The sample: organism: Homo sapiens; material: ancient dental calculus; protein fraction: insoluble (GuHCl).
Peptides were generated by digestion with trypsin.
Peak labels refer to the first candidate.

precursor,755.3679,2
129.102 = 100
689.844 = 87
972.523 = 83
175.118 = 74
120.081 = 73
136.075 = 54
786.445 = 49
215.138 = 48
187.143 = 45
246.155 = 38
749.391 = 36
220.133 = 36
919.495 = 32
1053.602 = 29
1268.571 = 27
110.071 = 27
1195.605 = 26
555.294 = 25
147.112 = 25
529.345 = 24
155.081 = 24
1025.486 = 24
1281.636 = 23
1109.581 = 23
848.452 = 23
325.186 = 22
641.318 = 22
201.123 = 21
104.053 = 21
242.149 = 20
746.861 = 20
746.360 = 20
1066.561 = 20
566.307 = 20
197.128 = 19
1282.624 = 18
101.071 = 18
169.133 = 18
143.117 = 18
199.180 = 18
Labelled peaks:
y1 +R 175.118
y5 529.345
y7 +QE 786.445
y8 +W 972.523
y9 +H 1109.581
y9^2+ 555.294
y11 +GD 1281.636
y11^2+ 641.318
y12^2+ +P 689.844
precursor-H2O^2+ 746.360
internal LAG 242.149
immonium Q 101.071
immonium M 104.053
immonium H 110.071
precursor-H2O^2+ 13C 746.861
Possible peptides:
* MPGDHWQELAGLR (99%)
Formula: C66H100N20O19S
Mass error: +1.2 ppm
Explained intensity: 40%
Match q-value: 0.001
Precursor neutral mass: 1508.721 Da
Order not shown by the fragments: G3-D4, Q7-E8, L9-L12